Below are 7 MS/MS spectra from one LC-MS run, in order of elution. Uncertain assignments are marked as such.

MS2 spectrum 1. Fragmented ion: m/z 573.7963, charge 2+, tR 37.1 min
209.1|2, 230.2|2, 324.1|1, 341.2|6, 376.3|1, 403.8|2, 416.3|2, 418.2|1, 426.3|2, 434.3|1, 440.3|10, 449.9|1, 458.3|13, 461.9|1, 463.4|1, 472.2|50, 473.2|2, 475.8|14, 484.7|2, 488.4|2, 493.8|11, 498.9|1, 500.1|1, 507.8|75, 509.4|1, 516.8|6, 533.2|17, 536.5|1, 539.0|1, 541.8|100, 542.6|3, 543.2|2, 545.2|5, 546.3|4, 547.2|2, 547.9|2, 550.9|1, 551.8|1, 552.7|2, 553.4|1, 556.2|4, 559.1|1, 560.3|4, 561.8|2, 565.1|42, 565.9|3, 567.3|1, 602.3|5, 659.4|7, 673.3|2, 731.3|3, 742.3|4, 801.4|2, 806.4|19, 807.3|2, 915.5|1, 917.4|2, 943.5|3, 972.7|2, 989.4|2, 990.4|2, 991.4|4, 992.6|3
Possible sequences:
1. [TMT6plex]-WEGAQNGR 85%
PTMs: a TMT 6/10/11-plex tag on the N-terminus; Precursor mass error: -0.0 ppm; Bond coverage: 3 of 7; Protein match: Polymeric immunoglobulin receptor (PIGR, P01833); Location: 387-394; Observed mass: 1145.578 Da
Identified fragments:
209.1|2 [n/a], 230.2|2 [n/a], 324.1|1 [n/a], 341.2|6 [n/a], 376.3|1 [n/a], 403.8|2 [n/a], 416.3|2 [n/a], 418.2|1 [n/a], 426.3|2 [n/a], 434.3|1 [n/a], 440.3|10 [n/a], 449.9|1 [n/a], 458.3|13 [n/a], 461.9|1 [n/a], 463.4|1 [n/a], 472.2|50 [n/a], 473.2|2 [n/a], 475.8|14 [n/a], 484.7|2 [n/a], 488.4|2 [n/a], 493.8|11 [n/a], 498.9|1 [n/a], 500.1|1 [n/a], 507.8|75 [n/a], 509.4|1 [n/a], 516.8|6 [n/a], 533.2|17 [n/a], 536.5|1 [n/a], 539.0|1 [n/a], 541.8|100 [n/a], 542.6|3 [n/a], 543.2|2 [n/a], 545.2|5 [n/a], 546.3|4 [n/a], 547.2|2 [n/a], 547.9|2 [n/a], 550.9|1 [n/a], 551.8|1 [n/a], 552.7|2 [n/a], 553.4|1 [n/a], 556.2|4 [n/a], 559.1|1 [n/a], 560.3|4 [n/a], 561.8|2 [n/a], 565.1|42 [parent-H2O^2], 565.9|3 [n/a], 567.3|1 [n/a], 602.3|5 [n/a], 659.4|7 [n/a], 673.3|2 [b4], 731.3|3 [y7], 742.3|4 [n/a], 801.4|2 [b5], 806.4|19 [n/a], 807.3|2 [n/a], 915.5|1 [n/a], 917.4|2 [n/a], 943.5|3 [n/a], 972.7|2 [n/a], 989.4|2 [n/a], 990.4|2 [n/a], 991.4|4 [n/a], 992.6|3 [n/a]

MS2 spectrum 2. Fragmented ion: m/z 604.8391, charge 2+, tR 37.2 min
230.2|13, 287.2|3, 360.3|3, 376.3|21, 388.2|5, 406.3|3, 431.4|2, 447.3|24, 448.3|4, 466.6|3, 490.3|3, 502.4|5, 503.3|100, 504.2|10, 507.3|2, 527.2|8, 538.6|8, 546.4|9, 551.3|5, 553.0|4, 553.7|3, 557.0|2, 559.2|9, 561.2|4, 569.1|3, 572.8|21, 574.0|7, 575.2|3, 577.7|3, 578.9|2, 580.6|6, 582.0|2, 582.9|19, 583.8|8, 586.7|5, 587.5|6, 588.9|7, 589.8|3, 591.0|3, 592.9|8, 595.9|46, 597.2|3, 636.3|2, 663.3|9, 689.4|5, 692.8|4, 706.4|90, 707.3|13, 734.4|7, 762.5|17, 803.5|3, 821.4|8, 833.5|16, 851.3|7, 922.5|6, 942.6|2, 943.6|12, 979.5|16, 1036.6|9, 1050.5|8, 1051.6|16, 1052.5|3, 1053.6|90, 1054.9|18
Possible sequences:
1. [TMT6plex]-GTDC[Carbamidomethyl]VAK[TMT6plex] 99%
PTMs: a TMT 6/10/11-plex tag on the N-terminus, carbamidomethylation on C4 and a TMT 6/10/11-plex tag on K7; Precursor mass error: -0.0 ppm; Bond coverage: 6 of 6; Protein match: Alpha-2-HS-glycoprotein (AHSG, P02765); Location: 205-211; Observed mass: 1207.664 Da
Identified fragments:
230.2|13 [n/a], 287.2|3 [b1], 360.3|3 [a2], 376.3|21 [y1], 388.2|5 [b2], 406.3|3 [n/a], 431.4|2 [n/a], 447.3|24 [y2], 448.3|4 [y2 13C], 466.6|3 [n/a], 490.3|3 [n/a], 502.4|5 [n/a], 503.3|100 [b3], 504.2|10 [b3 13C], 507.3|2 [n/a], 527.2|8 [n/a], 538.6|8 [n/a], 546.4|9 [y3], 551.3|5 [n/a], 553.0|4 [n/a], 553.7|3 [n/a], 557.0|2 [n/a], 559.2|9 [n/a], 561.2|4 [n/a], 569.1|3 [n/a], 572.8|21 [n/a], 574.0|7 [n/a], 575.2|3 [n/a], 577.7|3 [n/a], 578.9|2 [n/a], 580.6|6 [n/a], 582.0|2 [n/a], 582.9|19 [n/a], 583.8|8 [n/a], 586.7|5 [n/a], 587.5|6 [n/a], 588.9|7 [n/a], 589.8|3 [n/a], 591.0|3 [n/a], 592.9|8 [n/a], 595.9|46 [parent-H2O^2], 597.2|3 [n/a], 636.3|2 [n/a], 663.3|9 [b4], 689.4|5 [y4-NH3], 692.8|4 [n/a], 706.4|90 [y4], 707.3|13 [y4 13C], 734.4|7 [n/a], 762.5|17 [n/a], 803.5|3 [y5-H2O], 821.4|8 [y5], 833.5|16 [b6], 851.3|7 [n/a], 922.5|6 [y6], 942.6|2 [n/a], 943.6|12 [n/a], 979.5|16 [n/a], 1036.6|9 [n/a], 1050.5|8 [n/a], 1051.6|16 [n/a], 1052.5|3 [n/a], 1053.6|90 [n/a], 1054.9|18 [n/a]

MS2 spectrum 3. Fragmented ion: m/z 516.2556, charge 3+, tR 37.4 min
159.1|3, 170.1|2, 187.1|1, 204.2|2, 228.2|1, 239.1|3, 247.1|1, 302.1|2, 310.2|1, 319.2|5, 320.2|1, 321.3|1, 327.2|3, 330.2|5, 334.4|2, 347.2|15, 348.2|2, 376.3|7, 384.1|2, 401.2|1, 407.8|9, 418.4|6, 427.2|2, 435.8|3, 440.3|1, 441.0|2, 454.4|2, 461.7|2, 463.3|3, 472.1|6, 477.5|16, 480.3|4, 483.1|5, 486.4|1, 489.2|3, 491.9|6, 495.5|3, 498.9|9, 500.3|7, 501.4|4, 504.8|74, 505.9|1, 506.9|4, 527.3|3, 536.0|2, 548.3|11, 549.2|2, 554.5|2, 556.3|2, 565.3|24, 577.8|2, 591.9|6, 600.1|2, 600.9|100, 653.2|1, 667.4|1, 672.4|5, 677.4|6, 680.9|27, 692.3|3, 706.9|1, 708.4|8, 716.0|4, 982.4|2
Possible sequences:
1. WC[Carbamidomethyl]AVSEHEATK[TMT6plex] 99%
PTMs: carbamidomethylation on C2 and a TMT 6/10/11-plex tag on K11; Precursor mass error: +0.1 ppm; Bond coverage: 8 of 10; Protein match: Serotransferrin (TF, P02787); Location: 27-37; Observed mass: 1545.745 Da
Identified fragments:
159.1|3 [n/a], 170.1|2 [n/a], 187.1|1 [n/a], 204.2|2 [n/a], 228.2|1 [n/a], 239.1|3 [n/a], 247.1|1 [n/a], 302.1|2 [n/a], 310.2|1 [n/a], 319.2|5 [a2], 320.2|1 [n/a], 321.3|1 [n/a], 327.2|3 [n/a], 330.2|5 [n/a], 334.4|2 [n/a], 347.2|15 [b2], 348.2|2 [n/a], 376.3|7 [y1], 384.1|2 [n/a], 401.2|1 [n/a], 407.8|9 [y5^2], 418.4|6 [n/a], 427.2|2 [n/a], 435.8|3 [b7^2], 440.3|1 [n/a], 441.0|2 [n/a], 454.4|2 [n/a], 461.7|2 [n/a], 463.3|3 [n/a], 472.1|6 [n/a], 477.5|16 [y2], 480.3|4 [n/a], 483.1|5 [n/a], 486.4|1 [n/a], 489.2|3 [n/a], 491.9|6 [n/a], 495.5|3 [n/a], 498.9|9 [n/a], 500.3|7 [n/a], 501.4|4 [n/a], 504.8|74 [n/a], 505.9|1 [n/a], 506.9|4 [n/a], 527.3|3 [n/a], 536.0|2 [b9^2], 548.3|11 [y3], 549.2|2 [y3 13C], 554.5|2 [n/a], 556.3|2 [n/a], 565.3|24 [y8^2], 577.8|2 [n/a], 591.9|6 [n/a], 600.1|2 [n/a], 600.9|100 [y9^2], 653.2|1 [n/a], 667.4|1 [n/a], 672.4|5 [n/a], 677.4|6 [y4], 680.9|27 [y10^2], 692.3|3 [n/a], 706.9|1 [n/a], 708.4|8 [n/a], 716.0|4 [n/a], 982.4|2 [n/a]

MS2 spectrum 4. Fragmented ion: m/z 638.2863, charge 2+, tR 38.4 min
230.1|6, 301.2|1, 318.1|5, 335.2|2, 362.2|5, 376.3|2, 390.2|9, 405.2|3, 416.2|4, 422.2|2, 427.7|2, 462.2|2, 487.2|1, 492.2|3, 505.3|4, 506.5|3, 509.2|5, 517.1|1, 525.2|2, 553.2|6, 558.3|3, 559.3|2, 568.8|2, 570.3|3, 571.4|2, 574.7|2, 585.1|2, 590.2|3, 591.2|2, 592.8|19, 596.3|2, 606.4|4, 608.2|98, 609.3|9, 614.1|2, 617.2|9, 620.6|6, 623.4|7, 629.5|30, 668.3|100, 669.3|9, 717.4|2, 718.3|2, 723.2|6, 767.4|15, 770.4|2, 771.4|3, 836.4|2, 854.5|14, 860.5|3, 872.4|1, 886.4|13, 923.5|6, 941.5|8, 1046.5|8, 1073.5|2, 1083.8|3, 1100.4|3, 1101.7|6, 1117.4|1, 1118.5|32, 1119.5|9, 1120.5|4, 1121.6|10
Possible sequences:
1. [TMT6plex]-C[Carbamidomethyl]YDVSSC[Carbamidomethyl]R 99%
PTMs: a TMT 6/10/11-plex tag on the N-terminus, carbamidomethylation on C1 and carbamidomethylation on C7; Precursor mass error: -0.5 ppm; Bond coverage: 6 of 7; Protein match: Protein LEG1 homolog (LEG1, Q6P5S2); Location: 169-176; Observed mass: 1274.558 Da
Identified fragments:
230.1|6 [n/a], 301.2|1 [n/a], 318.1|5 [y2-NH3], 335.2|2 [y2], 362.2|5 [n/a], 376.3|2 [n/a], 390.2|9 [b1], 405.2|3 [y3-NH3], 416.2|4 [n/a], 422.2|2 [y3], 427.7|2 [n/a], 462.2|2 [n/a], 487.2|1 [n/a], 492.2|3 [y4-NH3], 505.3|4 [n/a], 506.5|3 [n/a], 509.2|5 [y4], 517.1|1 [n/a], 525.2|2 [a2], 553.2|6 [b2], 558.3|3 [n/a], 559.3|2 [n/a], 568.8|2 [n/a], 570.3|3 [n/a], 571.4|2 [n/a], 574.7|2 [n/a], 585.1|2 [n/a], 590.2|3 [y5-H2O], 591.2|2 [n/a], 592.8|19 [n/a], 596.3|2 [n/a], 606.4|4 [n/a], 608.2|98 [y5], 609.3|9 [y5 13C], 614.1|2 [n/a], 617.2|9 [n/a], 620.6|6 [n/a], 623.4|7 [n/a], 629.5|30 [parent-H2O^2], 668.3|100 [b3], 669.3|9 [b3 13C], 717.4|2 [n/a], 718.3|2 [n/a], 723.2|6 [y6], 767.4|15 [b4], 770.4|2 [n/a], 771.4|3 [n/a], 836.4|2 [b5-H2O], 854.5|14 [b5], 860.5|3 [n/a], 872.4|1 [n/a], 886.4|13 [y7], 923.5|6 [b6-H2O], 941.5|8 [b6], 1046.5|8 [n/a], 1073.5|2 [n/a], 1083.8|3 [n/a], 1100.4|3 [n/a], 1101.7|6 [n/a], 1117.4|1 [n/a], 1118.5|32 [n/a], 1119.5|9 [n/a], 1120.5|4 [n/a], 1121.6|10 [n/a]

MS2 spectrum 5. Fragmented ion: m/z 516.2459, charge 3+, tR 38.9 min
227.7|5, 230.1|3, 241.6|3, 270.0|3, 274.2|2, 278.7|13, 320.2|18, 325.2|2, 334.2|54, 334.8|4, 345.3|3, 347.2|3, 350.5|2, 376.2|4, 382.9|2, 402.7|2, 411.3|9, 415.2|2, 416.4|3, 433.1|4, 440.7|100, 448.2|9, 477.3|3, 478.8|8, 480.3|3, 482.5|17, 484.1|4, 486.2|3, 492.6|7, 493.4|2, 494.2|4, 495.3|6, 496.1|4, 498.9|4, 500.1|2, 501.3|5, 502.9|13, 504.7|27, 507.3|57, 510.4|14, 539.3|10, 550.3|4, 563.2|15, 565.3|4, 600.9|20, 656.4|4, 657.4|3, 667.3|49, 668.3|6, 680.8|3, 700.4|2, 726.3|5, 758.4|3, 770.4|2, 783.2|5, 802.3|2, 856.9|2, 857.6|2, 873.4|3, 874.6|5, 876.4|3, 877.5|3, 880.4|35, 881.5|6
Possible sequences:
1. [TMT6plex]-DHGQPGYN[Deamidated]SWR 99%
PTMs: a TMT 6/10/11-plex tag on the N-terminus and deamidation on N8; Precursor mass error: -0.3 ppm; Bond coverage: 6 of 10; Protein match: Lactoperoxidase (LPO, P22079); Location: 560-570; Observed mass: 1545.716 Da
Identified fragments:
227.7|5 [n/a], 230.1|3 [n/a], 241.6|3 [n/a], 270.0|3 [n/a], 274.2|2 [n/a], 278.7|13 [n/a], 320.2|18 [n/a], 325.2|2 [n/a], 334.2|54 [b4^2], 334.8|4 [n/a], 345.3|3 [b1], 347.2|3 [n/a], 350.5|2 [n/a], 376.2|4 [n/a], 382.9|2 [n/a], 402.7|2 [n/a], 411.3|9 [b6^2], 415.2|2 [n/a], 416.4|3 [n/a], 433.1|4 [n/a], 440.7|100 [y7^2], 448.2|9 [y3], 477.3|3 [n/a], 478.8|8 [n/a], 480.3|3 [n/a], 482.5|17 [n/a], 484.1|4 [n/a], 486.2|3 [n/a], 492.6|7 [n/a], 493.4|2 [n/a], 494.2|4 [n/a], 495.3|6 [n/a], 496.1|4 [n/a], 498.9|4 [n/a], 500.1|2 [n/a], 501.3|5 [n/a], 502.9|13 [n/a], 504.7|27 [y8^2], 507.3|57 [n/a], 510.4|14 [parent-H2O^3], 539.3|10 [b3], 550.3|4 [b8^2], 563.2|15 [y4], 565.3|4 [n/a], 600.9|20 [n/a], 656.4|4 [n/a], 657.4|3 [n/a], 667.3|49 [b4], 668.3|6 [b4 13C], 680.8|3 [n/a], 700.4|2 [n/a], 726.3|5 [y5], 758.4|3 [n/a], 770.4|2 [n/a], 783.2|5 [n/a], 802.3|2 [n/a], 856.9|2 [n/a], 857.6|2 [n/a], 873.4|3 [n/a], 874.6|5 [n/a], 876.4|3 [n/a], 877.5|3 [n/a], 880.4|35 [y7], 881.5|6 [y7 13C]

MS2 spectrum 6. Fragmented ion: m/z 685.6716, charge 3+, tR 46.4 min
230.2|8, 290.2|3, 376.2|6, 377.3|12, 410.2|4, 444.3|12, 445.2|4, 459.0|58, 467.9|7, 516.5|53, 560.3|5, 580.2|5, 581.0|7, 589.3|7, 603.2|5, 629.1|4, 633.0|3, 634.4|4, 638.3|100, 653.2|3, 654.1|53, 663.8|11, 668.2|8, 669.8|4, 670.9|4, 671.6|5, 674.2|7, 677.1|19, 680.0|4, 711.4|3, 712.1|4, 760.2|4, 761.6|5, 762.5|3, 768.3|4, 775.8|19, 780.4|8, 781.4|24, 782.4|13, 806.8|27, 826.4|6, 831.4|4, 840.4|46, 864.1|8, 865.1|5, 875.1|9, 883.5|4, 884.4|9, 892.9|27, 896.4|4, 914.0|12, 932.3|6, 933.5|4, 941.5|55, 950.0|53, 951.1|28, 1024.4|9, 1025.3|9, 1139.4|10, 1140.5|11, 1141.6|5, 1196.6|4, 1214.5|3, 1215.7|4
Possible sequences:
1. [TMT6plex]-VDK[TMT6plex]DN[Deamidated]EDFQESNR 40%
2. [TMT6plex]-VDK[TMT6plex]DNEDFQESN[Deamidated]R 40%
3. [TMT6plex]-VDK[TMT6plex]DNEDFQ[Deamidated]ESNR 15%
The site of the modification is ambiguous.
Protein match: Ceruloplasmin (CP, P00450); Location: 246-258; Observed mass: 2053.993 Da
Identified fragments for the first candidate:
230.2|8 [n/a], 290.2|3 [n/a], 376.2|6 [y3], 377.3|12 [n/a], 410.2|4 [n/a], 444.3|12 [b2], 445.2|4 [b2 13C], 459.0|58 [b4^2], 467.9|7 [n/a], 516.5|53 [b5^2], 560.3|5 [n/a], 580.2|5 [n/a], 581.0|7 [b6^2], 589.3|7 [n/a], 603.2|5 [n/a], 629.1|4 [n/a], 633.0|3 [n/a], 634.4|4 [n/a], 638.3|100 [b7^2], 653.2|3 [n/a], 654.1|53 [n/a], 663.8|11 [n/a], 668.2|8 [n/a], 669.8|4 [n/a], 670.9|4 [n/a], 671.6|5 [n/a], 674.2|7 [n/a], 677.1|19 [n/a], 680.0|4 [n/a], 711.4|3 [n/a], 712.1|4 [b8^2], 760.2|4 [n/a], 761.6|5 [n/a], 762.5|3 [n/a], 768.3|4 [n/a], 775.8|19 [b9^2], 780.4|8 [y6], 781.4|24 [n/a], 782.4|13 [n/a], 806.8|27 [y11^2], 826.4|6 [n/a], 831.4|4 [n/a], 840.4|46 [b10^2], 864.1|8 [y12^2], 865.1|5 [n/a], 875.1|9 [b11-H2O^2], 883.5|4 [n/a], 884.4|9 [b11^2], 892.9|27 [n/a], 896.4|4 [n/a], 914.0|12 [n/a], 932.3|6 [n/a], 933.5|4 [n/a], 941.5|55 [n/a], 950.0|53 [n/a], 951.1|28 [n/a], 1024.4|9 [y8], 1025.3|9 [n/a], 1139.4|10 [y9], 1140.5|11 [n/a], 1141.6|5 [n/a], 1196.6|4 [n/a], 1214.5|3 [n/a], 1215.7|4 [n/a]

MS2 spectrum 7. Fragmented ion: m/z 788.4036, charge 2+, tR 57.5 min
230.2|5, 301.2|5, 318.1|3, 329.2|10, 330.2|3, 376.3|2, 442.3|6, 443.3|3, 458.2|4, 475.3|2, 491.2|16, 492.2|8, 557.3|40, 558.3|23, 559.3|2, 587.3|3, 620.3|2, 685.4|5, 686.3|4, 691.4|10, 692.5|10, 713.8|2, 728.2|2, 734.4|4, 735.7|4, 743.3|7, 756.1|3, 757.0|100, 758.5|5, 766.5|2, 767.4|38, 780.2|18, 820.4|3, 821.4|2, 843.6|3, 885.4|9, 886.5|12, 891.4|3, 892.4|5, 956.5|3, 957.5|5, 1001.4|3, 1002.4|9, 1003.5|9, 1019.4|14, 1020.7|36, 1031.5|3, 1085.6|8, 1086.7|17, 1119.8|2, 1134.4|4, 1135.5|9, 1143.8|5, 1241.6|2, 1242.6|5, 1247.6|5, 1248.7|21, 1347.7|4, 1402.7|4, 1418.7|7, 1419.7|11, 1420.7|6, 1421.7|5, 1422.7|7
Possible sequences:
1. [TMT6plex]-VLDQAEAEGVC[Carbamidomethyl]R 99%
PTMs: a TMT 6/10/11-plex tag on the N-terminus and carbamidomethylation on C11; Precursor mass error: +0.1 ppm; Bond coverage: 9 of 11; Protein match: Calcyphosin (CAPS, Q13938); Location: 142-153; Observed mass: 1574.793 Da
Identified fragments:
230.2|5 [n/a], 301.2|5 [a1], 318.1|3 [y2-NH3], 329.2|10 [b1], 330.2|3 [n/a], 376.3|2 [n/a], 442.3|6 [b2], 443.3|3 [n/a], 458.2|4 [n/a], 475.3|2 [n/a], 491.2|16 [y4], 492.2|8 [n/a], 557.3|40 [b3], 558.3|23 [n/a], 559.3|2 [n/a], 587.3|3 [n/a], 620.3|2 [y5], 685.4|5 [b4], 686.3|4 [n/a], 691.4|10 [y6], 692.5|10 [n/a], 713.8|2 [n/a], 728.2|2 [n/a], 734.4|4 [n/a], 735.7|4 [n/a], 743.3|7 [n/a], 756.1|3 [n/a], 757.0|100 [n/a], 758.5|5 [n/a], 766.5|2 [n/a], 767.4|38 [n/a], 780.2|18 [parent-NH3^2], 820.4|3 [y7], 821.4|2 [n/a], 843.6|3 [n/a], 885.4|9 [b6], 886.5|12 [n/a], 891.4|3 [y8], 892.4|5 [n/a], 956.5|3 [b7], 957.5|5 [n/a], 1001.4|3 [y9-H2O], 1002.4|9 [y9-NH3], 1003.5|9 [n/a], 1019.4|14 [y9], 1020.7|36 [n/a], 1031.5|3 [n/a], 1085.6|8 [b8], 1086.7|17 [n/a], 1119.8|2 [n/a], 1134.4|4 [y10], 1135.5|9 [n/a], 1143.8|5 [n/a], 1241.6|2 [b10], 1242.6|5 [n/a], 1247.6|5 [y11], 1248.7|21 [n/a], 1347.7|4 [n/a], 1402.7|4 [n/a], 1418.7|7 [n/a], 1419.7|11 [n/a], 1420.7|6 [n/a], 1421.7|5 [n/a], 1422.7|7 [n/a]

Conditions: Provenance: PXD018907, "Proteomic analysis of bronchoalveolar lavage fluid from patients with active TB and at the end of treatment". The sample was prepared from Homo sapiens. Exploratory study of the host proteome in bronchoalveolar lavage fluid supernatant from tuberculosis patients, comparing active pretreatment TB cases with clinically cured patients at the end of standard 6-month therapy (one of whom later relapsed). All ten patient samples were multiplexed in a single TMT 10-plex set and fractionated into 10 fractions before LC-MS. The sample: material: bronchoalveolar lavage fluid supernatant; mixed groups: active TB pretreatment and end of treatment in one TMT set; extract: albumin and IgG depleted, C18 StageTip fractionated peptides; fraction: fraction 2. Proteins were cut into peptides with trypsin. Note that the data were acquired on Orbitrap Fusion Lumos with CID fragmentation. Fragment m/z values are accurate only to about 0.5.